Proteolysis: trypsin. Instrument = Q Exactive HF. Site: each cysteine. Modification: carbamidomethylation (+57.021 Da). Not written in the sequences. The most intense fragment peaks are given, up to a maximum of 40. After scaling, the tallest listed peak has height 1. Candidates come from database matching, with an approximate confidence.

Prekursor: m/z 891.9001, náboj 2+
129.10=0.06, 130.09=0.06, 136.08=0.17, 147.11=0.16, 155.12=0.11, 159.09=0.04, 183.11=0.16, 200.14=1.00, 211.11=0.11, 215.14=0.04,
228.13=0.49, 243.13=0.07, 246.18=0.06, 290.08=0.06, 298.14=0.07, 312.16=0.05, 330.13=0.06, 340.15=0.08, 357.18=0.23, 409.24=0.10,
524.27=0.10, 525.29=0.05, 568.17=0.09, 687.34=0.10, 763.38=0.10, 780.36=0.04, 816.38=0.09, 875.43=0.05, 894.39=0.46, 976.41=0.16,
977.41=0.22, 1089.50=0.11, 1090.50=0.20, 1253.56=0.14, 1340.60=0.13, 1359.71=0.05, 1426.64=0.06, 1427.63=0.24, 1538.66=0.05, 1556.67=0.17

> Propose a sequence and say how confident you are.
NLESSYLCEYDYVK (near certain, 99%)

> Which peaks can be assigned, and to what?
129.10: y(1)-18 | 130.09: y(1)-17 | 136.08: Y immonium | 147.11: y(1) | 200.14: a(2) | 211.11: b(2)-17 | 215.14: internal-LE-28 | 228.13: b(2) | 243.13: internal-LE | 246.18: y(2) | 290.08: internal-CE | 340.15: b(3)-17 | 357.18: b(3) | 409.24: y(3) | 524.27: y(4) | 568.17: internal-CEYD | 687.34: y(5) | 816.38: y(6) | 976.41: y(7) | 1089.50: y(8)

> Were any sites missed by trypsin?
Zero missed sites.

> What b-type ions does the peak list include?
b2 and b3.

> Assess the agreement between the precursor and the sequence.
The computed m/z is 891.8982; the error is therefore +2.1 ppm.